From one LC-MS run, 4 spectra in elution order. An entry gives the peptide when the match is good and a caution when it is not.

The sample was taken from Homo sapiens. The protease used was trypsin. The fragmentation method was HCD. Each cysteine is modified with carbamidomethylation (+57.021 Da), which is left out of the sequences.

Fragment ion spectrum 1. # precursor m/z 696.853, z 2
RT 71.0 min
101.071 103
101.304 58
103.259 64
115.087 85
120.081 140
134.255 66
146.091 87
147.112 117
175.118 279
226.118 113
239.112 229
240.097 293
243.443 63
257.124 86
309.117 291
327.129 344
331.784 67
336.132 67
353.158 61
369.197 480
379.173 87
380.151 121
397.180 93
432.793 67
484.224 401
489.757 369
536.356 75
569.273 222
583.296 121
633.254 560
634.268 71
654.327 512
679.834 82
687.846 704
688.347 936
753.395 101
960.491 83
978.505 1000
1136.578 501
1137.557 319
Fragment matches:
175.118 → y1+
369.197 → y3+
484.224 → y4+
583.296 → y5+
654.327 → y6+
753.395 → y7+
978.505 → y9+
489.757 → y9++
1136.578 → y11+
257.124 → b2+
239.112 → b2-H2O+
240.097 → b2-NH3+
327.129 → b3-NH3+
397.180 → b4-H2O+
101.071 → a1+
687.846 → precursor-H2O++
226.118 → int PQ
688.347 → precursor-H2O++ iso1
Candidate: QQSAPQVAVN(deam)GHR (prob. 99%)
PTMs: deamidation on N10; Molecular formula: C57H93N21O20; Backbone bonds with an ion: 8 of 12; Species: Homo sapiens

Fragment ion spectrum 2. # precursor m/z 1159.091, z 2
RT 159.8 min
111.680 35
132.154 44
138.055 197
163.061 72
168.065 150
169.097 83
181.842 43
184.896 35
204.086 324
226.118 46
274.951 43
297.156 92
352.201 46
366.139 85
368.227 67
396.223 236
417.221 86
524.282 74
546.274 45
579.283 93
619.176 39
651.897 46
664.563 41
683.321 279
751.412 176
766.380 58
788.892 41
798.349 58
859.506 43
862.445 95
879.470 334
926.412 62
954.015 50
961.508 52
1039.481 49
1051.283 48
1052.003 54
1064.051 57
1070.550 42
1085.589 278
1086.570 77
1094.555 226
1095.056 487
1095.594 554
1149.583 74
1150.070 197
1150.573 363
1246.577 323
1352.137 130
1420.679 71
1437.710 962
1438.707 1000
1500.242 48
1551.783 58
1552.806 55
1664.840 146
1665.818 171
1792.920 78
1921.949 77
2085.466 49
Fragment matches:
417.221 → y3+
546.274 → y4+
683.321 → y5+
798.349 → y6+
926.412 → y7+
1039.481 → y8+
1437.710 → y12+
1664.840 → y14+
1792.920 → y15+
1094.555 → y19++
226.118 → b3+
297.156 → b4+
396.223 → b5+
524.282 → b6+
766.380 → b8+
879.470 → b9+
1420.679 → y12-NH3+
862.445 → b9-NH3+
368.227 → a5+
1149.583 → precursor-H2O++
1150.070 → precursor-NH3++
1095.056 → y19++ iso1
1150.573 → precursor-NH3++ iso1
1438.707 → y12+ iso1
Candidate: GAPAVQQNIPSTLLQDHENQR as its M+1 isotope (prob. 90%)
PTMs: none; Molecular formula: C97H158N32O34; Backbone bonds with an ion: 14 of 20; Species: Homo sapiens

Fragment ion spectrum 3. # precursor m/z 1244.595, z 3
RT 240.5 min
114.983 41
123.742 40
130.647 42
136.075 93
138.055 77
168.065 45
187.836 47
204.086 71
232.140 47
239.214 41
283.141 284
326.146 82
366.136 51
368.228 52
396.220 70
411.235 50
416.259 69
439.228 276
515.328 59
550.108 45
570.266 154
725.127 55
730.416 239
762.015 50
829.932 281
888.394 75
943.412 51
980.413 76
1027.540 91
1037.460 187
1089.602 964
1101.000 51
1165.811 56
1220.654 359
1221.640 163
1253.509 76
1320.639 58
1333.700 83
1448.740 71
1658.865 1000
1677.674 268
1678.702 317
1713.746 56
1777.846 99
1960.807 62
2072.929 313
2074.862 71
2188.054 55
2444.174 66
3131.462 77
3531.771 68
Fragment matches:
232.140 → y2+
416.259 → y4+
515.328 → y5+
730.416 → y7+
1089.602 → y10+
1220.654 → y11+
1658.865 → y15+
829.932 → y15++
1027.540 → y19++
888.394 → b8+
1677.674 → b16+
980.413 → b19++
283.141 → a2+
326.146 → int PNN
396.220 → int PQGI
439.228 → int IPNN
570.266 → int PNNLM
136.075 → imm Y
Candidate: YFNPTGAHASGCIGEDPQGIPNNLMPYVSQVAIGR as its M+1 isotope (prob. 90%)
PTMs: only the fixed ones; Molecular formula: C163H248N46O51S2; Backbone bonds with an ion: 10 of 34; Species: Homo sapiens

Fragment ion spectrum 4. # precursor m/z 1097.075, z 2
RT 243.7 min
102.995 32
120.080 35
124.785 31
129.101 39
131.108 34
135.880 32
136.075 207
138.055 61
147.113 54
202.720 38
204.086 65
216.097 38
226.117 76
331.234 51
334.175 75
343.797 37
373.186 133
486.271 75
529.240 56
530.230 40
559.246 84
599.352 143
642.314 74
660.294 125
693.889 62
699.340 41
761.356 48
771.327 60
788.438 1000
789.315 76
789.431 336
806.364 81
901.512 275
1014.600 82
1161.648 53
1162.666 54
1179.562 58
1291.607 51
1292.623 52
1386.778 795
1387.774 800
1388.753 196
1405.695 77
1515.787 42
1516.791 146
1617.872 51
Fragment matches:
147.113 → y1+
331.234 → y3+
788.438 → y7+
901.512 → y8+
1014.600 → y9+
1161.648 → y10+
1386.778 → y12+
693.889 → y12++
334.175 → b3+
806.364 → b8+
1291.607 → b12+
129.101 → y1-H2O+
559.246 → b6-NH3+
660.294 → b7-NH3+
216.097 → int NT
226.117 → int PQ
373.186 → int PQF
486.271 → int PQFI
529.240 → int PSCIA
599.352 → int PQFII
120.080 → imm F
136.075 → imm Y
1387.774 → y12+ iso1
Candidate: LGYAGNTEPQFIIPSCIAIK as its M+1 isotope (prob. 60%); or LGYAGNTEPQ(deam)FIIPSCIAIK (prob. 30%)
Species: Homo sapiens